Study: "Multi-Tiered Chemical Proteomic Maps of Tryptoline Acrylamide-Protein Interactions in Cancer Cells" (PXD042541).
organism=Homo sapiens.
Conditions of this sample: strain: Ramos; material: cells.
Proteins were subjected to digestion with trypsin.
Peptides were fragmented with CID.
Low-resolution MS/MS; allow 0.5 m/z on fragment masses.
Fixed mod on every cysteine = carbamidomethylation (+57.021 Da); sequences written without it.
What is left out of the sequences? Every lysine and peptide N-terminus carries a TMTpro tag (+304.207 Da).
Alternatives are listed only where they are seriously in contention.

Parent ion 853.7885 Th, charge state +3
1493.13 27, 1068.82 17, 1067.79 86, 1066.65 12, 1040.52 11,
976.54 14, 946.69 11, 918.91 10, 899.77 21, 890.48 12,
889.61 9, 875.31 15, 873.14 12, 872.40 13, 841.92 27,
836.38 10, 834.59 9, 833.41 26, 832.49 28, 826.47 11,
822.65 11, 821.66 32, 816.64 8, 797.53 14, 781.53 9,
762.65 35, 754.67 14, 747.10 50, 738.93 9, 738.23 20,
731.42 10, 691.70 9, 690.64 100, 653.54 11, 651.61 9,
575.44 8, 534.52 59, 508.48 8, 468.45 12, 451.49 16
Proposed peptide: VSLSAPM(+15.99)TTNGLPESTDSK
P(correct): 0.90
PTMs: oxidation on M7
Molecular formula: C96[13C]14H185N23[15N]4O39S
Monoisotopic mass: 2558.3395 Da
Precursor mass error: +1.6 ppm
Explained intensity: 55%
Cleavages seen: 6 of 18
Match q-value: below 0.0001
Precursor neutral mass: 2558.344 Da
Labelled peaks: b(11)^2 at 690.64, y(7) at 1067.79, y(7)^2 at 534.52, b(12)^2 at 747.10, b(5) at 762.65, b(12) at 1493.13, y(14)^2 at 899.77, b(12)-18^2 at 738.23, y(7) iso1 at 1068.82, y(1) at 451.49, y(4) at 754.67, y(3) at 653.54